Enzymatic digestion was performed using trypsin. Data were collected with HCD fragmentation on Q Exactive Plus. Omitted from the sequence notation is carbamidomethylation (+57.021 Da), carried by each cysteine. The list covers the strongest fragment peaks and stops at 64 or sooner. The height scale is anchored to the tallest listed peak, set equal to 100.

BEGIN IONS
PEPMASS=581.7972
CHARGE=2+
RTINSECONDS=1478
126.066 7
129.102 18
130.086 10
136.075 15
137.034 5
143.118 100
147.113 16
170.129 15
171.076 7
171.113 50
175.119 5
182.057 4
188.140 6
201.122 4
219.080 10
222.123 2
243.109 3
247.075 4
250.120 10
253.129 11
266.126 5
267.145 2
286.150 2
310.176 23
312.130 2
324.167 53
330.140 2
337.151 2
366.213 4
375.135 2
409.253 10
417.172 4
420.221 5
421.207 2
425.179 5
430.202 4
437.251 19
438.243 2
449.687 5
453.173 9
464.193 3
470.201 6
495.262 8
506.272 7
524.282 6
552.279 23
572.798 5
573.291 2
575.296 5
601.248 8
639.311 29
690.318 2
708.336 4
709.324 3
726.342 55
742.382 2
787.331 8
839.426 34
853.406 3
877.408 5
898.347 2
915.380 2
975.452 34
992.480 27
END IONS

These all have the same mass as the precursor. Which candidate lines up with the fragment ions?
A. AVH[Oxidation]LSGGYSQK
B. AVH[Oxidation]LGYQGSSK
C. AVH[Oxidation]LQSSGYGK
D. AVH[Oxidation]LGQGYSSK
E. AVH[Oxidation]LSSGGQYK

E. Matched b and y ions by option: 10 for A, 8 for B, 8 for C, 8 for D and 13 for E.

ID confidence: probable, 90%
Fragment assignments:
129.102	y1-H2O
130.086	y1-NH3
136.075	immonium Y
143.118	a2
147.113	y1
171.113	b2
201.122	internal-LS
243.109	internal-GGQ
253.129	internal-VH[Oxidation]
267.145	internal-H[Oxidation]L
310.176	y2
324.167	b3
330.140	internal-SGGQ
366.213	internal-VH[Oxidation]L
409.253	a4
420.221	y8²⁺
421.207	y3-NH3
437.251	b4
495.262	y4
506.272	b5-H2O
524.282	b5
552.279	y5
639.311	y6
708.336	y7-H2O
726.342	y7
839.426	y8
975.452	y9-NH3
992.480	y9